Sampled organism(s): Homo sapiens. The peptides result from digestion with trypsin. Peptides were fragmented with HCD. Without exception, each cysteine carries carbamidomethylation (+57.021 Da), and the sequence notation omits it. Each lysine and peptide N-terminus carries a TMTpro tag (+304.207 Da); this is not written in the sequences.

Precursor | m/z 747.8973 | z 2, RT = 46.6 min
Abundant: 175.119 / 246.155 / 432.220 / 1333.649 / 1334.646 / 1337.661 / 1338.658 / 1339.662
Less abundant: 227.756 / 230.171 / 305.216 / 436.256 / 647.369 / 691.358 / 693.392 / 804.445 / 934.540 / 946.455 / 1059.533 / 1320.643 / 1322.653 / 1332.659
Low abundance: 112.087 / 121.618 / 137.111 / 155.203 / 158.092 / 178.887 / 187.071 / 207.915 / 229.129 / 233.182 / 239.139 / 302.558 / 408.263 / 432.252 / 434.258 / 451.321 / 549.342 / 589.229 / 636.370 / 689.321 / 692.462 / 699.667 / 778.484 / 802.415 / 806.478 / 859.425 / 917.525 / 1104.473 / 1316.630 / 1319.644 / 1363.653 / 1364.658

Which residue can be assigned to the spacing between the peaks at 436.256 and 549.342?
Difference 113.086, in line with leucine or isoleucine (L/I) (residue mass 113.084).

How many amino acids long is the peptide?
12 residues in total.

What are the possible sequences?
MLSGIGAEGEAR
Estimated probability: 0.99

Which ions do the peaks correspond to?
175.119 is y_1; 246.155 is y_2; 432.220 is y_4; 689.321 is y_7; 802.415 is y_8; 859.425 is y_9; 946.455 is y_10; 1059.533 is y_11; 436.256 is b_1; 549.342 is b_2; 636.370 is b_3; 693.392 is b_4; 806.478 is b_5; 934.540 is b_7; 158.092 is y_1-NH3; 229.129 is y_2-NH3; 408.263 is a_1; 778.484 is a_5; 112.087 is imm R-NH3; 305.216 is intact tag

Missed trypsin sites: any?
Count: 0.

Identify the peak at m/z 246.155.
The peak at m/z 246.155 belongs to y_2, i.e. the last 2 residues (AR), charge 1+.

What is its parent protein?
Chromatin assembly factor 1 subunit B (CHAF1B, Q13112), residues 212 to 223.

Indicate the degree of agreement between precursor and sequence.
Theoretical m/z 747.8989; mass error -2.2 ppm.